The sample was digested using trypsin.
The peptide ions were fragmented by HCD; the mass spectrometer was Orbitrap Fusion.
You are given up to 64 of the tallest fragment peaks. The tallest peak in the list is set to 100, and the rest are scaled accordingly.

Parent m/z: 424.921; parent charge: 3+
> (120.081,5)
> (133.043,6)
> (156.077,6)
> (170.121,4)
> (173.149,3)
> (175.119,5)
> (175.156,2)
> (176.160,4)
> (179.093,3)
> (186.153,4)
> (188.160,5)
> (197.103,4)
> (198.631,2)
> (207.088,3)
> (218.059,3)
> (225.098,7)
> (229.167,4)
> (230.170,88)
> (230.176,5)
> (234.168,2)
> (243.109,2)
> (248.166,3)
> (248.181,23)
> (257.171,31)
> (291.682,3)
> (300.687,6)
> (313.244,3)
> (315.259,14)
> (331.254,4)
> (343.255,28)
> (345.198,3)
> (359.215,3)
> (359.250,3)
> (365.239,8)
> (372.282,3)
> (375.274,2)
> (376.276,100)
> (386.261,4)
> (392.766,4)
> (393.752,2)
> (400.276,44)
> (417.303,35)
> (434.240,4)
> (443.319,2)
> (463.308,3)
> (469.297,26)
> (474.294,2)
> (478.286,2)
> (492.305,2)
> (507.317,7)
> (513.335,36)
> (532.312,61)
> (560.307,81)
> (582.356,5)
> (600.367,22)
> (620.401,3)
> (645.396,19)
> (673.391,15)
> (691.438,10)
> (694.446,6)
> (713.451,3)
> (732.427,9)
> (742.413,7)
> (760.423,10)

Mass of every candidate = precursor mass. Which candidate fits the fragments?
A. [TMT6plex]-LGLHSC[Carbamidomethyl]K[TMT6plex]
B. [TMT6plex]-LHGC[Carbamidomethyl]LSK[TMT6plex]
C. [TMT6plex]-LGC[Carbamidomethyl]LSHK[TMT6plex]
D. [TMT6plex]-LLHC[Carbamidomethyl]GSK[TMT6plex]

[TMT6plex]-LGC[Carbamidomethyl]LSHK[TMT6plex], listed as C. Matched b and y ions per candidate: 3 for A, 3 for B, 11 for C and 3 for D.

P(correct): 0.99
Matched peaks: 376.276 y1, 230.170 whole tag, 560.307 b3, 532.312 a3, 400.276 b2, 513.335 y2, 257.171 y2++, 343.255 b1, 600.367 y3, 645.396 a4, 673.391 b4, 315.259 a1, 760.423 b5, 732.427 a5, 225.098 int. SH, 742.413 b5-H2O, 133.043 C(cam) immonium, 300.687 y3++, 582.356 y3-H2O, 197.103 int. SH-CO, 207.088 int. SH-H2O, 218.059 int. GC[Carbamidomethyl], 359.250 y1-NH3, 713.451 y4, 372.282 a2, 291.682 y3-H2O++